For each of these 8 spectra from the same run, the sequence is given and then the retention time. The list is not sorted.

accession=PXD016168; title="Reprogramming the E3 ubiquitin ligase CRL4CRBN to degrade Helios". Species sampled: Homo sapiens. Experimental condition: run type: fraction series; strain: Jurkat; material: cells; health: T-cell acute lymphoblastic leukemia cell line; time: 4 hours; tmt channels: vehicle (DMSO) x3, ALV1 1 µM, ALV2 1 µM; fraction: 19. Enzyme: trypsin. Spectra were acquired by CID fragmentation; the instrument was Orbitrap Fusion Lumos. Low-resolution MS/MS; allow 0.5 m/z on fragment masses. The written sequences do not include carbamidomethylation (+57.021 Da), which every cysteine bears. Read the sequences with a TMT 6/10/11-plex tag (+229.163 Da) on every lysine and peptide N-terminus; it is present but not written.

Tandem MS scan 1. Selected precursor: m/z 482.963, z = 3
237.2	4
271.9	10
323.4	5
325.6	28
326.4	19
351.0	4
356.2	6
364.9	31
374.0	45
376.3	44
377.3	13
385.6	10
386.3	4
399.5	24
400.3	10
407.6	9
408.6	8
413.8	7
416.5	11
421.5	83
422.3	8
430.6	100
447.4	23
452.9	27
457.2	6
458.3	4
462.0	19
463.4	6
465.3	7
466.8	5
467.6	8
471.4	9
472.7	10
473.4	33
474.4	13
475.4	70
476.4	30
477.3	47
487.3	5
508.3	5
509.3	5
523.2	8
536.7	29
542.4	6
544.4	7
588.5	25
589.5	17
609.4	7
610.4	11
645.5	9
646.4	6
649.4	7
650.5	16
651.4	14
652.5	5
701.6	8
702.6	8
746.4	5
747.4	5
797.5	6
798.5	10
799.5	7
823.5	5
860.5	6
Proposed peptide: DHYTLIVK (highly likely, 95%)
Fragment ions:
- 364.9: b4-H2O^2+
- 374.0: b4^2+
- 376.3: y1
- 377.3: y1 isotope
- 421.5: b5-H2O^2+
- 430.6: b5^2+
- 475.4: y2
- 476.4: y2 isotope
- 477.3: precursor-H2O^3+
- 536.7: b7^2+
- 588.5: y3
- 645.5: b3
- 701.6: y4
- 746.4: b4
tR = 74.9 min

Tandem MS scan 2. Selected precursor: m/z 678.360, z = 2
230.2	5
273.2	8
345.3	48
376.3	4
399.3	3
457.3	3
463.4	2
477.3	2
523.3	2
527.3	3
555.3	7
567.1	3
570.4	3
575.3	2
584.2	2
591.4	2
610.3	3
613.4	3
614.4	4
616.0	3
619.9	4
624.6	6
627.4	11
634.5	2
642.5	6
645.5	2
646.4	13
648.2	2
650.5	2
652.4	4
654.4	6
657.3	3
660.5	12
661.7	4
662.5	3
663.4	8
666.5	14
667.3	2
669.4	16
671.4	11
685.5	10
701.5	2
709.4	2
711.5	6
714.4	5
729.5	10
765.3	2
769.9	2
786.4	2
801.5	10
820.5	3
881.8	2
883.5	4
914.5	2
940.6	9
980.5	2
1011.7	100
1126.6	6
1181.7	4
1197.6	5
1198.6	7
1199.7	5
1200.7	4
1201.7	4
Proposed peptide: DPLSSPGGPGSR (almost certain, 99%)
Fragment ions:
- 345.3: b1
- 399.3: y4-NH3
- 555.3: b3
- 610.3: y7-NH3
- 614.4: a4
- 627.4: y7
- 642.5: b4
- 669.4: precursor-H2O^2+
- 701.5: a5
- 711.5: b5-H2O
- 714.4: y8
- 729.5: b5
- 801.5: y9
- 883.5: b7
- 914.5: y10
- 940.6: b8
- 1011.7: y11
- 1181.7: b11
tR = 33.6 min

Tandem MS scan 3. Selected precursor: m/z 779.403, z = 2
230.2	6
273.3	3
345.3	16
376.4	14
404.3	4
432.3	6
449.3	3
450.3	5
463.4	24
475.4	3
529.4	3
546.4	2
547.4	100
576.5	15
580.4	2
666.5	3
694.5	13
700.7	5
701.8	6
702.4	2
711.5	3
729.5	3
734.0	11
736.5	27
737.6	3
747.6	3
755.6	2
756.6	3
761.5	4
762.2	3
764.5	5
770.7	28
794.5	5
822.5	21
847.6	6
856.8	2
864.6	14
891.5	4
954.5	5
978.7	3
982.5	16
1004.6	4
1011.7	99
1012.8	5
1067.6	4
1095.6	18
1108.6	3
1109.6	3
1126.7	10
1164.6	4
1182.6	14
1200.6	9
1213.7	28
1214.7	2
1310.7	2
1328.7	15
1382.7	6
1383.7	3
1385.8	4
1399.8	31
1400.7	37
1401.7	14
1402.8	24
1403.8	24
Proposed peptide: DSDFQCLSK (almost certain, 99%)
Fragment ions:
- 345.3: b1
- 376.4: y1
- 404.3: a2
- 432.3: b2
- 463.4: y2
- 529.4: b3-H2O
- 547.4: b3
- 576.5: y3
- 666.5: a4
- 694.5: b4
- 736.5: y4
- 737.6: y4 isotope
- 770.7: precursor-H2O^2+
- 794.5: a5
- 822.5: b5
- 847.6: y5-NH3
- 864.6: y5
- 954.5: a6
- 982.5: b6
- 1011.7: y6
- 1012.8: y6 isotope
- 1067.6: a7
- 1095.6: b7
- 1108.6: y7-H2O
- 1126.7: y7
- 1164.6: b8-H2O
- 1182.6: b8
- 1213.7: y8
- 1214.7: y8 isotope
tR = 68.4 min

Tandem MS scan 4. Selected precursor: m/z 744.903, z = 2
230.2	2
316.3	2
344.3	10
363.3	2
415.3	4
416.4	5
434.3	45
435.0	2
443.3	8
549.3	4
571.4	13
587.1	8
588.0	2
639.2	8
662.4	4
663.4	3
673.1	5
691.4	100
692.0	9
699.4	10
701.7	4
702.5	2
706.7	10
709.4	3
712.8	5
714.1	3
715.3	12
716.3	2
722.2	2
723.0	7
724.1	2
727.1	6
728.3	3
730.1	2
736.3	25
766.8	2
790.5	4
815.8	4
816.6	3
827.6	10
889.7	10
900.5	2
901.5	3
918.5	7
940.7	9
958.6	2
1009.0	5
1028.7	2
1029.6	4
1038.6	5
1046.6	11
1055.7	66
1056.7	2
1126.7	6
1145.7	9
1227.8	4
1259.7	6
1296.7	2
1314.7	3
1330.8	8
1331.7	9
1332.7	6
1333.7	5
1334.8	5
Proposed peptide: NVQQQLDATSR (almost certain, 99%)
Fragment ions:
- 316.3: a1
- 344.3: b1
- 363.3: y3
- 415.3: a2
- 416.4: y4-H2O
- 434.3: y4
- 443.3: b2
- 549.3: y5
- 571.4: b3
- 662.4: y6
- 699.4: b4
- 736.3: precursor-H2O^2+
- 790.5: y7
- 827.6: b5
- 900.5: y8-H2O
- 901.5: y8-NH3
- 918.5: y8
- 940.7: b6
- 1028.7: y9-H2O
- 1029.6: y9-NH3
- 1038.6: b7-NH3
- 1046.6: y9
- 1055.7: b7
- 1056.7: b7 isotope
- 1126.7: b8
- 1145.7: y10
- 1227.8: b9
- 1296.7: b10-H2O
- 1314.7: b10
tR = 27.2 min

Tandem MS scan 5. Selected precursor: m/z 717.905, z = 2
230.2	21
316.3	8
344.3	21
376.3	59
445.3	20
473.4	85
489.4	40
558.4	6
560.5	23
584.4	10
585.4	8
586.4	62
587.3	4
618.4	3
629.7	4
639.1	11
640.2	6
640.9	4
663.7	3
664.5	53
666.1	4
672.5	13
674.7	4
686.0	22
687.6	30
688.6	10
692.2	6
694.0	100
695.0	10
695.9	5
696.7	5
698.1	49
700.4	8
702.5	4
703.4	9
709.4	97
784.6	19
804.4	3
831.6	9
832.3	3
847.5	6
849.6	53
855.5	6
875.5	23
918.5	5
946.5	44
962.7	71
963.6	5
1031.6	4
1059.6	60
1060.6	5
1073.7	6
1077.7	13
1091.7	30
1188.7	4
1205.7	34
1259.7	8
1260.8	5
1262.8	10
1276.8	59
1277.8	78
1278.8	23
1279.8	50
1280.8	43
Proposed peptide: NELECALK (almost certain, 99%)
Fragment ions:
- 316.3: a1
- 344.3: b1
- 376.3: y1
- 445.3: a2
- 473.4: b2
- 489.4: y2
- 558.4: a3
- 560.5: y3
- 586.4: b3
- 587.3: b3 isotope
- 702.5: y4-H2O
- 703.4: y4-NH3
- 709.4: precursor-H2O^2+
- 831.6: y5-H2O
- 847.5: a5
- 849.6: y5
- 875.5: b5
- 918.5: a6
- 946.5: b6
- 962.7: y6
- 963.6: y6 isotope
- 1031.6: a7
- 1059.6: b7
- 1060.6: b7 isotope
- 1073.7: y7-H2O
- 1091.7: y7
tR = 81.5 min

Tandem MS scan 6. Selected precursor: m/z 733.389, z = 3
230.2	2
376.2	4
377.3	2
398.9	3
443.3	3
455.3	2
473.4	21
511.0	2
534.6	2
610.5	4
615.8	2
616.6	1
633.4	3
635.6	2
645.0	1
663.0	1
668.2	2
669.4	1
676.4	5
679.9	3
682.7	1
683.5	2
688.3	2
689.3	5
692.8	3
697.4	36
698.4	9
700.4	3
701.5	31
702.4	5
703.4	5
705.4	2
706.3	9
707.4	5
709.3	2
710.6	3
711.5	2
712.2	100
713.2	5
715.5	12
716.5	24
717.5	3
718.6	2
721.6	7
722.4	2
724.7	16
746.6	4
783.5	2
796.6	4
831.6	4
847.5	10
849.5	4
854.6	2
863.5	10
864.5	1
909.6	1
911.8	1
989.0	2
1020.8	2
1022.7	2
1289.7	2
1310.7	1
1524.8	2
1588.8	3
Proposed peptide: M(+15.99)VNGVTPSEELGEHPK (almost certain, 99%)
Fragment ions:
- 376.2: y1
- 398.9: y5^2+
- 473.4: y2
- 610.5: y3
- 676.4: y10^2+
- 701.5: b11^2+
- 746.6: b5
- 796.6: y5
- 847.5: b6
- 863.5: b14^2+
- 909.6: y6
- 1289.7: b10
- 1588.8: b13
tR = 56.8 min

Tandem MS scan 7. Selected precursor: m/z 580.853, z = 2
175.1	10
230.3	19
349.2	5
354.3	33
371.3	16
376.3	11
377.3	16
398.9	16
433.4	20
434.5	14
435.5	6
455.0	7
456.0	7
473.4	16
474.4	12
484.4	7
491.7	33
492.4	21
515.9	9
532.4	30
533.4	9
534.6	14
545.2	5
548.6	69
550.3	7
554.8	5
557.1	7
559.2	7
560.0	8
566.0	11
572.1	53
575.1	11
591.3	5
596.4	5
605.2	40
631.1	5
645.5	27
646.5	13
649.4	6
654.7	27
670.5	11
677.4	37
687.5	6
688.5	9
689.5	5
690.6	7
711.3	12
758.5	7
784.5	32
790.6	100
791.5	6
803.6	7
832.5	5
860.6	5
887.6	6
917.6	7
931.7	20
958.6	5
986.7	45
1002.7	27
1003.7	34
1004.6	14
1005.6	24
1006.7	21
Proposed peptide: FNSVIPVR (almost certain, 98%)
Fragment ions:
- 175.1: y1
- 349.2: a1
- 354.3: y3-NH3
- 371.3: y3
- 377.3: b1
- 473.4: b2-H2O
- 484.4: y4
- 550.3: a3
- 572.1: precursor-H2O^2+
- 649.4: a4
- 670.5: y6
- 677.4: b4
- 784.5: y7
- 790.6: b5
- 791.5: b5 isotope
- 887.6: b6
- 958.6: a7
- 986.7: b7
tR = 105.1 min

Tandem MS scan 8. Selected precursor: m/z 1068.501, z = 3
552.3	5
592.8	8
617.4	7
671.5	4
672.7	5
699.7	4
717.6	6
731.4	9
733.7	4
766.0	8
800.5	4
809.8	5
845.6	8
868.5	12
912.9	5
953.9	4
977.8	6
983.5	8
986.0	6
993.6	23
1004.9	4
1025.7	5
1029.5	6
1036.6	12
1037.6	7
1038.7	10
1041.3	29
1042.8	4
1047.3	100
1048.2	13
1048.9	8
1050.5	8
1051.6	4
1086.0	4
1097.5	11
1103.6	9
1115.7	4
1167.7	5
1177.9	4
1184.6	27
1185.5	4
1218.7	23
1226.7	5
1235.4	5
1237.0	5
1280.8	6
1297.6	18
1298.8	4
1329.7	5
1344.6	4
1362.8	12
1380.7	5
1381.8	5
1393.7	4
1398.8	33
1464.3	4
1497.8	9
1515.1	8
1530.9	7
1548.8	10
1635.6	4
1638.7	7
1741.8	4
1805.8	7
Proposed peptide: AM(+15.99)LGVQEEDGSWSAVTLSNDHNAQNER (almost certain, 99%)
Fragment ions:
- 592.8: y10^2+
- 617.4: y5
- 717.6: b5
- 731.4: y6
- 845.6: b6
- 868.5: y7
- 953.9: b16^2+
- 983.5: y8
- 993.6: y18^2+
- 1097.5: y9
- 1103.6: b8
- 1115.7: y20^2+
- 1184.6: y10
- 1185.5: y10 isotope
- 1218.7: b9
- 1237.0: b21^2+
- 1297.6: y11
- 1329.7: b23^2+
- 1362.8: b11
- 1380.7: y12-H2O
- 1393.7: b24^2+
- 1398.8: y12
- 1497.8: y13
- 1548.8: b12
- 1805.8: b15
tR = 100.8 min